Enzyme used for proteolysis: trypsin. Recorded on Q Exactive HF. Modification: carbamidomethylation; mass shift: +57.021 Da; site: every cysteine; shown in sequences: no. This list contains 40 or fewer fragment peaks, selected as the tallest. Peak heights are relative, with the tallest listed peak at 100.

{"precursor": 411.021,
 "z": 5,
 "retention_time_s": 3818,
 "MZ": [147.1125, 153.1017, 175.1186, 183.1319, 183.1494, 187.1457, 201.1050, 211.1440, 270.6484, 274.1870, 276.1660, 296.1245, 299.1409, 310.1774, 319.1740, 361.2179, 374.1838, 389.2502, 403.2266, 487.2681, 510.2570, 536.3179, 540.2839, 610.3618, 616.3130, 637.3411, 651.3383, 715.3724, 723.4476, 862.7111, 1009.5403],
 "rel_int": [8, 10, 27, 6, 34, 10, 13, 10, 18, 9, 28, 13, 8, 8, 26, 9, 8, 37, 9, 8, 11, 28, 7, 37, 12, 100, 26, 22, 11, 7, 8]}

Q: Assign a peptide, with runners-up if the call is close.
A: KNMIEVPMVGTTIPHEVR (99%)

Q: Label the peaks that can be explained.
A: 175.12 [y1], 183.15 [internal IP-CO], 211.14 [internal IP], 270.65 [y4++], 274.19 [y2], 319.17 [y5++], 374.18 [b3], 403.23 [y3], 487.27 [b4], 540.28 [y4], 616.31 [b5], 637.34 [y5], 651.34 [b12++], 715.37 [b6], 1009.54 [y9]

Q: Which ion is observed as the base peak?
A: The annotation at m/z 637.3411 is y5, which stands for the last 5 residues (PHEVR), charge 1+.

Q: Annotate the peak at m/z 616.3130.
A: m/z 616.3130 is labelled b5, which refers to the first 5 residues (KNMIE), charge 1+.

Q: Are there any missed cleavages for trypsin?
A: 1, on the C-terminal side of K1.

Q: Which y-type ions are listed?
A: y1, y2, y3, y4, y5 and y9.